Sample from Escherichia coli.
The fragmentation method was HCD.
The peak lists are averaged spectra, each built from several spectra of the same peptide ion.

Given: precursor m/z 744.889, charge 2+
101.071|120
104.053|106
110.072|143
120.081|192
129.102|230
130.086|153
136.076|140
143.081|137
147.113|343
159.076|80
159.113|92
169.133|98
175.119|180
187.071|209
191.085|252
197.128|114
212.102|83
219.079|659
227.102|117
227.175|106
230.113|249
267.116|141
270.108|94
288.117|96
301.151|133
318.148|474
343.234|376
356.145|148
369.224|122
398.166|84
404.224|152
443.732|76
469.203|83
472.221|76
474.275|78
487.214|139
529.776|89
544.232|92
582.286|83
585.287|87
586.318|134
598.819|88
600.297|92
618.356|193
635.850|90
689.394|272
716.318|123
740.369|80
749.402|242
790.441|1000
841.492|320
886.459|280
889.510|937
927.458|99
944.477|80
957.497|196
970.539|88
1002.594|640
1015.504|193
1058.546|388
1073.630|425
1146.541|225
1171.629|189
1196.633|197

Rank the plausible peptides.
  SMVITAHGFAMPVK, 0.99

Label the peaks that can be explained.
147.113 -> y1+, 343.234 -> y3+, 474.275 -> y4+, 749.402 -> y7+, 886.459 -> y8+, 443.732 -> y8++, 957.497 -> y9+, 1058.546 -> y10+, 529.776 -> y10++, 1171.629 -> y11+, 586.318 -> y11++, 635.850 -> y12++, 219.079 -> b2+, 318.148 -> b3+, 740.369 -> b7+, 1015.504 -> b10+, 1146.541 -> b11+, 129.102 -> y1-H2O+, 130.086 -> y1-NH3+, 191.085 -> a2+, 104.053 -> imm(M), 110.072 -> imm(H), 120.081 -> imm(F)

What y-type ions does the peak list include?
y1, y3, y4, y7, y8, y9, y10, y11 and y12.

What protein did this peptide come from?
Formate hydrogenlyase subunit 3 (hycC, P16429), residues 544 to 557.

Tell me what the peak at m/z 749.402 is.
The peak at m/z 749.402 belongs to y7+, i.e. the last 7 residues (GFAMPVK), charge 1+.

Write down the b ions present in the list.
b2, b3, b7, b10 and b11.